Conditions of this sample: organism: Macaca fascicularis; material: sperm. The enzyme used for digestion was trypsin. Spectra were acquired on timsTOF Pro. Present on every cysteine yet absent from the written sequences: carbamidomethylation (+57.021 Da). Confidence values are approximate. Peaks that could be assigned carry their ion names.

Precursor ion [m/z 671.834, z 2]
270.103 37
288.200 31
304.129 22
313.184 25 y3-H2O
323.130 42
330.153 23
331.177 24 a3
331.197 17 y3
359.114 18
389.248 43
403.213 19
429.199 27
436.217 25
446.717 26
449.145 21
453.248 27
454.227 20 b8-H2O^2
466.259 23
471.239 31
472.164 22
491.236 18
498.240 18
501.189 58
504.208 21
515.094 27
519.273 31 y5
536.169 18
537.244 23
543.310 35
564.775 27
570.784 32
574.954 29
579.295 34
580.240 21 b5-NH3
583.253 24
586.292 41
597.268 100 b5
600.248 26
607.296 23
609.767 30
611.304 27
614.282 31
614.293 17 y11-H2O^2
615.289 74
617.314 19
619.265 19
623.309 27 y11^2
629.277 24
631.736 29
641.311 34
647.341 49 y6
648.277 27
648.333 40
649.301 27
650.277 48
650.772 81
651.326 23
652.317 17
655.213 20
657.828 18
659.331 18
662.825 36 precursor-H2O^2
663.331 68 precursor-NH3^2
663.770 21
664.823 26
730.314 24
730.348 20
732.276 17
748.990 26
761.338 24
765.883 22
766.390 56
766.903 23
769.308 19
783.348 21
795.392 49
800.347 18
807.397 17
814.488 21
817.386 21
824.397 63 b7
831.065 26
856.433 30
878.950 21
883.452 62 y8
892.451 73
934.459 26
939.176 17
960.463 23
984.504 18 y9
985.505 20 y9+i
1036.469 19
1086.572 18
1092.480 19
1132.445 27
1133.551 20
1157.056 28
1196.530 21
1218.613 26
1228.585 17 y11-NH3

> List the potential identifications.
PNFTHVQTSPSK, probability 0.99

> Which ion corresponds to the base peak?
Peak at m/z 597.268, assigned b5: the first 5 residues (PNFTH), charge 1+.

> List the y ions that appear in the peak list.
y3, y5, y6, y8, y9 and y11.

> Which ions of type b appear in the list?
b5 and b7.